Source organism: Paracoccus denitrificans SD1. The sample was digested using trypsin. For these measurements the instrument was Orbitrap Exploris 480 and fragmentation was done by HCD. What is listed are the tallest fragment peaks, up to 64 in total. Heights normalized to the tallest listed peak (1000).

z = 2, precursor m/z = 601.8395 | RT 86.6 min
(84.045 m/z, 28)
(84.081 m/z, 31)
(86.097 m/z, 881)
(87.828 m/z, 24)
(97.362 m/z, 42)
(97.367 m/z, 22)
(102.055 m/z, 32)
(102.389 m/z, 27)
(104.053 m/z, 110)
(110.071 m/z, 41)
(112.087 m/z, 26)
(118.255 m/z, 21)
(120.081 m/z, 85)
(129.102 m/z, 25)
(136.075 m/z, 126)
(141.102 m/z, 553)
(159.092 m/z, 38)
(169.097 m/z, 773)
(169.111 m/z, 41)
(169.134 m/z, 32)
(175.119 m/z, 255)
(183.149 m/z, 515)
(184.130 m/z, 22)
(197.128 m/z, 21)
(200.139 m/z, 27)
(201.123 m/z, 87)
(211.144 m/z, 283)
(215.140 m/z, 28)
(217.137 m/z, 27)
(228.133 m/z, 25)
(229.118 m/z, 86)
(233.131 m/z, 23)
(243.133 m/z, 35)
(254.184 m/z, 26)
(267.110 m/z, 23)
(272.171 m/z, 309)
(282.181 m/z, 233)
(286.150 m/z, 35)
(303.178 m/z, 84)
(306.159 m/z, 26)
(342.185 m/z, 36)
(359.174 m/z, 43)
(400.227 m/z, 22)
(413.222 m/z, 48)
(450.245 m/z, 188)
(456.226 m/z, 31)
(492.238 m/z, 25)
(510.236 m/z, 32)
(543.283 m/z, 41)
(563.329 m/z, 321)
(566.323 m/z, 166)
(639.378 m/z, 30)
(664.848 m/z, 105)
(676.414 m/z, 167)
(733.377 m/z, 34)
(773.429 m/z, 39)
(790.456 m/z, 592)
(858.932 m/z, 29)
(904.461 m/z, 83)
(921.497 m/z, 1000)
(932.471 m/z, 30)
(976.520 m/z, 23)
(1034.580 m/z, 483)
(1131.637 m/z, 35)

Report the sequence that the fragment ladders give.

In neutral form, the 2+ precursor at m/z 601.8395 has a mass of 1201.664 Da.

Series: y; read from: C-terminus; start: water plus a proton (19.018):
y1 175.119: +156.101 = R
y2 303.178: +128.059 = Q
y3 450.245: +147.067 = F
y4 563.329: +113.084 = L/I
y5 676.414: +113.085 = L/I
y6 790.456: +114.042 = N
y7 921.497: +131.041 = M
y8 1034.580: +113.083 = L/I
y9 1131.637: +97.057 = P
How far from the last y ion to MH+? 71.03 = A

Starting from a proton (1.007), the b series reads from the N-terminus:
b2 169.097: +168.090 = possibly A + P
b3 282.181: +113.084 = L/I
b4 413.222: +131.041 = M

Matched peptide: APIMNLLFQR. Calculated mass: 1201.664 Da. The masses do not tell L from I, so that choice is not read from the ladders.

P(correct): 0.99
Identified fragments:
| m/z | ion |
|---|---|
| 921.497 | y_7 |
| 86.097 | Imm-L/I |
| 169.097 | b_2 |
| 790.456 | y_6 |
| 141.102 | a_2 |
| 183.149 | int PI-CO |
| 1034.580 | y_8 |
| 563.329 | y_4 |
| 211.144 | int PI |
| 175.119 | y_1 |
| 282.181 | b_3 |
| 450.245 | y_3 |
| 676.414 | y_5 |
| 566.323 | y_9^2 |
| 104.053 | Imm-M |
| 120.081 | Imm-F |
| 303.178 | y_2 |
| 413.222 | b_4 |
| 359.174 | int IMN |
| 773.429 | y_6-NH3 |
| 342.185 | int PIM |
| 1131.637 | y_9 |
| 286.150 | y_2-NH3 |
| 510.236 | b_5-NH3 |
| 456.226 | int PIMN |
| 84.045 | Imm-Q-NH3 |
| 200.139 | int NL-CO |
| 112.087 | Imm-R-NH3 |
| 254.184 | a_3 |
| 228.133 | int NL |